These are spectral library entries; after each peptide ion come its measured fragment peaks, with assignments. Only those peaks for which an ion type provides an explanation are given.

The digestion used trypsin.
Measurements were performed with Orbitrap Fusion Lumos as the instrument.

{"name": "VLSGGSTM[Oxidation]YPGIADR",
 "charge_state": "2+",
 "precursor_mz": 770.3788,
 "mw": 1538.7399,
 "MZ": [136.076, 145.061, 155.082, 173.128, 175.119, 185.165, 201.124, 202.082, 213.160, 290.148, 361.186, 531.291, 611.314, 628.344, 938.441, 1021.491, 1039.493, 1126.528, 1183.548, 1240.569, 1309.591, 1327.599, 1440.687],
 "int": [16, 4, 3, 4, 30, 56, 7, 8, 27, 8, 15, 9, 4, 72, 26, 4, 33, 20, 19, 39, 10, 100, 4],
 "annotation": ["imm(Y)", "int SG", "int PG", "int LS-CO", "y1", "a2", "int LS", "int SGG", "b2", "y2", "y3", "y5", "y6-NH3", "y6", "y8", "y9-H2O", "y9", "y10", "y11", "y12", "y13-H2O", "y13", "y14"]}
Est. probability: 99%